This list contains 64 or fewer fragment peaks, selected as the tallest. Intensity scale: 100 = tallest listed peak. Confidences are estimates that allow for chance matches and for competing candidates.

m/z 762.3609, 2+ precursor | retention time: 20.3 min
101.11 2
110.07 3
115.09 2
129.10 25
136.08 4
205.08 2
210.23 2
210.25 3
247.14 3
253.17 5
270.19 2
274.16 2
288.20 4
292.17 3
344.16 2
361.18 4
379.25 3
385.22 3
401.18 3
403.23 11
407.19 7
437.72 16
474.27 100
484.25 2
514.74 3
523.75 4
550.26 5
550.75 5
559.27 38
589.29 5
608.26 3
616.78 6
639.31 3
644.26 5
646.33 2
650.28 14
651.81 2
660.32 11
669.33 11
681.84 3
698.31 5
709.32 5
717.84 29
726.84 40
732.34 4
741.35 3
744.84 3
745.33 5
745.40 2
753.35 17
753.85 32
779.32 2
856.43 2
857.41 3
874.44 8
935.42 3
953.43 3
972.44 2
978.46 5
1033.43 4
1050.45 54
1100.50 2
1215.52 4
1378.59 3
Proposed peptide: KYDQDERDLRDA (confidence 99%)
Elemental formula: C62H98N20O25
Explained intensity: 73%
Bonds covered: 10 of 11
Precursor neutral mass: 1522.707 Da
Cleavage: one end was not made by the enzyme
Order not fixed by the main ion series: Q4-D5
Ion assignments:
y2	205.08
y3	361.18
y4	474.27
y5	589.29
y6	745.40
y7	874.44
y7++	437.72
y9++	559.27
y10++	616.78
y11++	698.31
b2	292.17
b3	407.19
b5	650.28
b6	779.32
b7	935.42
b8	1050.45
b10++	660.32
b11++	717.84
y3-NH3	344.16
y7-H2O	856.43
y7-NH3	857.41
y8-NH3	972.44
y9-NH3	1100.50
y9-H2O++	550.26
y9-NH3++	550.75
y10-NH3	1215.52
y10-NH3++	608.26
y11-NH3	1378.59
b2-H2O	274.16
b8-NH3	1033.43
b10-NH3++	651.81
b11-NH3++	709.32
a1	101.11
precursor-H2O++	753.35
precursor-NH3++	753.85
LR internal	270.19
RDL internal	385.22
DER internal	401.18
immonium Y	136.08

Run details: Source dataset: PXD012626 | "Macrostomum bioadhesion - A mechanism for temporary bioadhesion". Sample origin: Macrostomum lignano. The study identifies the proteins behind temporary adhesion in the flatworm Macrostomum lignano. Adhesive footprints from intact and tail-amputated worms, deglycosylated tail tissue, and lectin PNA pull-downs with blocked-lectin controls were analysed by LC-MS/MS after digestion with different proteases. Experimental condition: strain: DV1; material: tail tissue; extract: deglycosylated. Protease: Lys-N. The mass spectrometer used was Q Exactive, with HCD as the fragmentation method.